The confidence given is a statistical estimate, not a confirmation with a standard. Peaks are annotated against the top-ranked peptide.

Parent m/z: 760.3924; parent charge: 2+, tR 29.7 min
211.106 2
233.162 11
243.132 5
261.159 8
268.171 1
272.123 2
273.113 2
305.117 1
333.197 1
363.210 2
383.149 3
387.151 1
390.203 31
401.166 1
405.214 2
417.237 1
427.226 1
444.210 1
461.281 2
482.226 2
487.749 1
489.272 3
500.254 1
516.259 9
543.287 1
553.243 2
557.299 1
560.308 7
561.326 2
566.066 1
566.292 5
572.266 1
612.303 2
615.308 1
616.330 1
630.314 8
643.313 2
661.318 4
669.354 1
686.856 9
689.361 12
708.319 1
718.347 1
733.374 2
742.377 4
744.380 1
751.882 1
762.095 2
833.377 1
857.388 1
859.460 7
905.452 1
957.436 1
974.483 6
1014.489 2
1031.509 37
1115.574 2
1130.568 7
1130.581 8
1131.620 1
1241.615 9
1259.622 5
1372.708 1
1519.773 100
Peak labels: 233.16 [a2+], 243.13 [internal LE], 261.16 [b2+], 272.12 [internal VGD], 387.15 [internal EQE], 390.20 [b3+], 401.17 [internal EVGD], 487.75 [y8++], 489.27 [b4+], 516.26 [y9++], 543.29 [y4-NH3+], 560.31 [y4+], 630.31 [y11++], 643.31 [b6-H2O+], 661.32 [b6+], 686.86 [y12++], 689.36 [y5+], 742.38 [b7-H2O+], 751.88 [precursor-NH3++], 859.46 [y7+], 974.48 [y8+], 1014.49 [y9-NH3+], 1031.51 [y9+], 1130.58 [y10+], 1241.62 [y11-H2O+], 1259.62 [y11+], 1372.71 [y12+], 1519.77 [precursor+]
Possible peptides:
1. FLEVGDVAEQEKR | secure, 99%
Elemental formula: C66H106N18O23
From protein: Heat-inducible transcription repressor HrcA (hrcA, B8GXP3)
Organism: Caulobacter vibrioides
Measured neutral mass: 1518.770 Da
Order taken from the database: V7-A8, Q10-R13

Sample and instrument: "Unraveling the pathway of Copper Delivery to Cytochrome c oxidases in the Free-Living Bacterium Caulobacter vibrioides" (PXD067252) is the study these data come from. Derived from Caulobacter vibrioides NA1000. Conditions of this sample: strain: NA1000; material: whole cells. Protease used: trypsin. Instrument: timsTOF Pro.